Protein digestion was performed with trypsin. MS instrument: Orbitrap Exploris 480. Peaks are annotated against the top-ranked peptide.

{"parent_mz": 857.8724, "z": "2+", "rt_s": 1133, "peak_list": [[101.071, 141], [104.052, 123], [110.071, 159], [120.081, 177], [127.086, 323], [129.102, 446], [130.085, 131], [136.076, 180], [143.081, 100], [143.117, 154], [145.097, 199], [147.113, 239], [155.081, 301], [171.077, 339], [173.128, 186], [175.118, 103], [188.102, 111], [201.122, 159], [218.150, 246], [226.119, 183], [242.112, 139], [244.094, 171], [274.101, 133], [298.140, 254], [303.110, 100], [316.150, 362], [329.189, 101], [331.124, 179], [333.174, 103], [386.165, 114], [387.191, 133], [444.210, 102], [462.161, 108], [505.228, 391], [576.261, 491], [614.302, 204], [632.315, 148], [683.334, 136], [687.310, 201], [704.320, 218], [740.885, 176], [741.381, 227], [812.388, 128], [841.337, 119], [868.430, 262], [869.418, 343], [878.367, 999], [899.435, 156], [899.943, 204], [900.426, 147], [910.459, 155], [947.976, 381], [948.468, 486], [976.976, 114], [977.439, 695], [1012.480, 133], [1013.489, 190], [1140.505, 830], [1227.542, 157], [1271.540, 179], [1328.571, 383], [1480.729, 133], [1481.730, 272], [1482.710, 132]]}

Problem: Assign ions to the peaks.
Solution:
y1	147.11
y2	218.15
y3	333.17
y5	505.23
y6	576.26
y7	704.32
y8	878.37
y9	977.44
y10	1140.51
y11	1271.54
y12	1328.57
b2	201.12
b3	316.15
b4	387.19
b5	444.21
y1-H2O	129.10
y1-NH3	130.09
b3-H2O	298.14
a2	173.13
int. DAG	244.09
int. SDA	274.10
int. C(+71.04)Q	303.11
int. SDAG	331.12
Q immonium	101.07
M immonium	104.05
Y immonium	136.08

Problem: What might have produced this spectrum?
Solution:
1. LSDAGMYVC(+71.04)QAGDDAK (confidence 90%)

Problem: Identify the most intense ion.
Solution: m/z 878.367 is labelled y8, which refers to the last 8 residues (CQAGDDAK), charge 1+.